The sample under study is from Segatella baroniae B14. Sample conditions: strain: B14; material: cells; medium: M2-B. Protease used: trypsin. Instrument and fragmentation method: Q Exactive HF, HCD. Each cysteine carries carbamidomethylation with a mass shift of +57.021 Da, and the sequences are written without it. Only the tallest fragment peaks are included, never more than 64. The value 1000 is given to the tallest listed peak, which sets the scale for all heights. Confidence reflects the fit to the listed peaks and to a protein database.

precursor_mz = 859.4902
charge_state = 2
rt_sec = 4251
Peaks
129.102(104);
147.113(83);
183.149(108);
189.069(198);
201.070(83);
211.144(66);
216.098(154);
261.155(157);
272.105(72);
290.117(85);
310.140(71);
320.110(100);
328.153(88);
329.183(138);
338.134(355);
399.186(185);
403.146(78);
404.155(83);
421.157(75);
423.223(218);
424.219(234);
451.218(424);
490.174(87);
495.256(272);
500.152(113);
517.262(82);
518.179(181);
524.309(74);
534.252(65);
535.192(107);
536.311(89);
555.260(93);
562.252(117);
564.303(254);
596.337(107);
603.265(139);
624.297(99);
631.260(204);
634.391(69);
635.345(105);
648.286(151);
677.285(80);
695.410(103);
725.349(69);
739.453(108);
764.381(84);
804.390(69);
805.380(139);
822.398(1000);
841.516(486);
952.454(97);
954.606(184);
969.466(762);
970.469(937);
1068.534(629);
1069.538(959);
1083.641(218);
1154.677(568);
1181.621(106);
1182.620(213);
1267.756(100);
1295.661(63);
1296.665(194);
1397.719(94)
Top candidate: [Gln->pyro-Glu]-QEPLIAELPAKGEIVK (0.99)
Calculated mass: 1716.9662 Da | Mass error: -0.2 ppm | Explained intensity: 29% | Backbone bonds with an ion: 8 of 15 | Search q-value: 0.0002 | Taxon: Segatella baroniae
Peak identities: 1154.677 (y11), 841.516 (y8), 451.218 (b4), 338.134 (b3), 564.303 (b5), 1083.641 (y10), 423.223 (a4), 954.606 (y9), 739.453 (y14 2+), 596.337 (PAKGEI internal), 635.345 (b6), 129.102 (y1-H2O), 1267.756 (y12), 536.311 (a5), 764.381 (b7), 147.113 (y1), 524.309 (PLIAE internal), 310.140 (a3), 634.391 (y12 2+)
Probably mixed in: MGMTNIVFPTEAYNK/2 at m/z 858.41, with 189.069 (b2), 261.155 (y2), 320.110 (b3), 421.157 (b4), 424.219 (y3), 495.256 (y4), 624.297 (y5), 648.286 (b6), 725.349 (y6), 822.398 (y7), 969.466 (y8), 1068.534 (y9), 1181.621 (y10), 1295.661 (y11)